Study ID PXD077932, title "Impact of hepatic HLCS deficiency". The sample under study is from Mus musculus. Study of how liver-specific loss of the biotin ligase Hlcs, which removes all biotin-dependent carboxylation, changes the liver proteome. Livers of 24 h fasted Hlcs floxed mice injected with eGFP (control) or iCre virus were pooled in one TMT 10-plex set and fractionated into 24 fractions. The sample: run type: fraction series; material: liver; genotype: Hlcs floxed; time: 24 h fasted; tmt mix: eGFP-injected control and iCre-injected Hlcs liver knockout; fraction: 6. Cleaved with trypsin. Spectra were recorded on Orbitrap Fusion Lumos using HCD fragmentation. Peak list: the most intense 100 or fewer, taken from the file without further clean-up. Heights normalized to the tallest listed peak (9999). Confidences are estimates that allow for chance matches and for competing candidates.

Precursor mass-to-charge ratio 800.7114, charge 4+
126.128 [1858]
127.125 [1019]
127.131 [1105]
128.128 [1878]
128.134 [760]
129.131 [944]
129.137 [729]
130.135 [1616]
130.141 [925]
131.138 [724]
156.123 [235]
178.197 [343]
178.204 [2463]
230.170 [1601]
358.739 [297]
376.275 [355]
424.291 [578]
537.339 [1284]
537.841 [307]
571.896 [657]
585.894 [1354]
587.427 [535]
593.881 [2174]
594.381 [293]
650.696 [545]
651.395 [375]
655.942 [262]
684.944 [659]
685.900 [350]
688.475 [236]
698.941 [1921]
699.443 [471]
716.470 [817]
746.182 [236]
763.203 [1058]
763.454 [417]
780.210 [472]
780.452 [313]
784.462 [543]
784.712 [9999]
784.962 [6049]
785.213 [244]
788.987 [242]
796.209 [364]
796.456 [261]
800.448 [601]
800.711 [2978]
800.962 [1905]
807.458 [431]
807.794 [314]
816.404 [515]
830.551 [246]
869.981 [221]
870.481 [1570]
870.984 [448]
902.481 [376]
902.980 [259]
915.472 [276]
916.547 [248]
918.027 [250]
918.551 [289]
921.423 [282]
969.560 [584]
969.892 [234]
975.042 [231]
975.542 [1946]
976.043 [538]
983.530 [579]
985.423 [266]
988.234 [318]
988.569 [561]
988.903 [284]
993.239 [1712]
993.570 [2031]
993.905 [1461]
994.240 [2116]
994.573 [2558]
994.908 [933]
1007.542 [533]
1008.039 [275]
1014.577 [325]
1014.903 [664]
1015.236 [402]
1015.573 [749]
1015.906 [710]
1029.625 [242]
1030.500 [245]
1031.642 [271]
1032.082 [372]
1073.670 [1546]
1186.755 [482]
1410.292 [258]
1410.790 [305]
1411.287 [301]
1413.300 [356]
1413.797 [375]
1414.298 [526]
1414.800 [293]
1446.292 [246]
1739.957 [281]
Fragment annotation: 376.275 [y1], 424.291 [y3++], 1073.670 [y5], 537.339 [y5++], 1186.755 [y6], 593.881 [y6++], 651.395 [y7++], 902.481 [y11++], 587.427 [b1], 716.470 [b2], 358.739 [b2++], 585.894 [b4++], 698.941 [b6++], 1007.542 [b11++], 830.551 [y3-NH3], 1739.957 [y11-CH4SO], 870.481 [y11-CH4SO++], 688.475 [a2], 784.712 [p-CH4SO++++], 796.209 [p-H2O++++], 800.711 [p++++], 230.170 [whole tag], 126.128 [reporter ion], 127.125 [reporter ion], 127.131 [reporter ion], 128.128 [reporter ion], 128.134 [reporter ion], 129.131 [reporter ion], 129.137 [reporter ion], 130.135 [reporter ion], 130.141 [reporter ion], 131.138 [reporter ion], 537.841 [y5++ iso1], 594.381 [y6++ iso1], 699.443 [b6++ iso1], 784.962 [p-CH4SO++++ iso1], 785.213 [p-CH4SO++++ iso2], 796.456 [p-H2O++++ iso1], 800.962 [p++++ iso1], 870.984 [y11-CH4SO++ iso1], 902.980 [y11++ iso1], 1008.039 [b11++ iso1]
Peptide call: (+229.16)-K(+229.16)EPK(+229.16)PEPM(+15.99)EEDLPENK(+229.16)K(+229.16), high, 99%
Calculated mass: 3198.8184 Da | Mass error: -0.6 ppm | Backbone bonds with an ion: 9 of 16 | Source protein: Stress-induced-phosphoprotein 1 (Stip1, Q60864) | Location: 207-223 | Neutral mass: 3198.816 Da